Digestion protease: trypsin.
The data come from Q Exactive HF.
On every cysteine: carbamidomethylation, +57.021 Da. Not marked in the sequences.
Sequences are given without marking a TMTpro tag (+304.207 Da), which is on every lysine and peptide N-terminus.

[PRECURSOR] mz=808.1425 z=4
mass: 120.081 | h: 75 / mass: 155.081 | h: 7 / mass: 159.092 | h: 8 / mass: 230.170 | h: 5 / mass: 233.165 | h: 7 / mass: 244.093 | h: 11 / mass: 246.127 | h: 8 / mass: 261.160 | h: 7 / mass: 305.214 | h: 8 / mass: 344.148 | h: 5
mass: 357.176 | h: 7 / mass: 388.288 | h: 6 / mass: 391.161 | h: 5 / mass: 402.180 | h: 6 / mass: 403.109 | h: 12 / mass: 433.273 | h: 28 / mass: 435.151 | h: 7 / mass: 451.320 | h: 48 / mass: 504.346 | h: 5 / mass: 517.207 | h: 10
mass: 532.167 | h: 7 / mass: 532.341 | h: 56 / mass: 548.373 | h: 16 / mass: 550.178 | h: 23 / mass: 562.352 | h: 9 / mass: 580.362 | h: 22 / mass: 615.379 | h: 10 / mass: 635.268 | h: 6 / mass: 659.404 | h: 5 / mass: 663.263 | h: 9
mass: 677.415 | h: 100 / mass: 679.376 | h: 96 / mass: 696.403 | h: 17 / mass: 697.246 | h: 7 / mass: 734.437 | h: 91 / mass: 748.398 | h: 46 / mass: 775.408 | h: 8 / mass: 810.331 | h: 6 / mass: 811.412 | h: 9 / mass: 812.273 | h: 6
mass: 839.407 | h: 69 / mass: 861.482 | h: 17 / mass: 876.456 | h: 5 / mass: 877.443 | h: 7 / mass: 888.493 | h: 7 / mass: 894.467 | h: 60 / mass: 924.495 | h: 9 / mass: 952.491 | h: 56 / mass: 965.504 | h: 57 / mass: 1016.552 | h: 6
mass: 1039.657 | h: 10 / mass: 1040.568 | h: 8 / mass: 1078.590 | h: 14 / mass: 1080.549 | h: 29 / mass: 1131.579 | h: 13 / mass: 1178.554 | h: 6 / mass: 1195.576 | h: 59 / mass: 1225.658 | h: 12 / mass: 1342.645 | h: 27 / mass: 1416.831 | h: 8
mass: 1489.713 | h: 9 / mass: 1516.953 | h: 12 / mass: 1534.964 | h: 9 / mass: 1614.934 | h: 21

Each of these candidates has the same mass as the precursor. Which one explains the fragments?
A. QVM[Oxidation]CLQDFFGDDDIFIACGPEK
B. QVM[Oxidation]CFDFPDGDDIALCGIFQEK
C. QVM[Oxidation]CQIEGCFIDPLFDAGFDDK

It's A: QVM[Oxidation]CLQDFFGDDDIFIACGPEK. The matched b and y ions number 17 for A, 6 for B and 6 for C.

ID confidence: 99%
Peak identities: y1 451.320, y2 580.362, y3 677.415, y4 734.437, y5 894.467, y6 965.504, y7 1078.590, y8 1225.658, b1 433.273, b2 532.341, b3 679.376, b4 839.407, b5 952.491, b6 1080.549, b7 1195.576, b8 1342.645, b9 1489.713, y2-18 562.352, y3-18 659.404, y5-18 876.456, y5-17 877.443, b3-64 615.379, b4-64 775.408, b5-64 888.493, b6-64 1016.552, b7-64 1131.579, b7-17 1178.554, a2 504.346, a4 811.412, a5 924.495, internal GP 155.081, internal IF-28 233.165, internal QD 244.093, internal IF 261.160, internal LQD 357.176, internal QDF 391.161, internal CLQ 402.180, internal GDDD 403.109, internal FGDD 435.151, internal CLQD 517.207, F immonium 120.081, tag ion 305.214